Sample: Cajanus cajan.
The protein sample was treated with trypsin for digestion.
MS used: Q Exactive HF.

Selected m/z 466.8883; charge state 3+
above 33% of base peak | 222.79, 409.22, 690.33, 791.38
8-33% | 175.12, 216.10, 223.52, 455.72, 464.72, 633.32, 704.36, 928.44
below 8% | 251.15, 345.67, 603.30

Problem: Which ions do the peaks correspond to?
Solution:
m/z 175.12: y1
m/z 216.10: a2
m/z 251.15: int(LH)
m/z 345.67: y6^2+
m/z 409.22: y3
m/z 455.72: y8-H2O^2+
m/z 464.72: y8^2+
m/z 603.30: y5
m/z 690.33: y6
m/z 791.38: y7
m/z 928.44: y8

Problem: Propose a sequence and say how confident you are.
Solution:
  NENLHTSGHAYR 99%

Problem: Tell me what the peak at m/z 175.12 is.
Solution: At m/z 175.12 the ion is y1, which denotes the last residue (R), charge 1+.

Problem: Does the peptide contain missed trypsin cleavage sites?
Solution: Count: 0.